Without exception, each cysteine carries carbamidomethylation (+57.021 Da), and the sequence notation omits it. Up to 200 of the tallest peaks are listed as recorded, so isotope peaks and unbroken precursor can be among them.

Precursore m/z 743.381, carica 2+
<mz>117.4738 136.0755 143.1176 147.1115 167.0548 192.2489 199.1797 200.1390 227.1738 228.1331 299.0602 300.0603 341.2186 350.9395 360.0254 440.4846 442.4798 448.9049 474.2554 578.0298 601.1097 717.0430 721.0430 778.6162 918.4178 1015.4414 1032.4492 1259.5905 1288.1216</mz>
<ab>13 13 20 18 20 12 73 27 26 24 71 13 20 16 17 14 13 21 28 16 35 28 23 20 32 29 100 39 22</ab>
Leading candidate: LLNLNSNENPTEK [99%]
Measured neutral mass: 1484.747 Da
Fragment annotation:
147.1115,y1
199.1797,a2
200.1390,int(LN-CO)
227.1738,b2
228.1331,int(LN)
341.2186,b3
474.2554,y4
918.4178,y8
1015.4414,y9-NH3
1032.4492,y9
1259.5905,y11

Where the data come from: Species sampled: Paramecium tetraurelia. Cleavage enzyme: trypsin. MS/MS acquired on timsTOF Pro 2.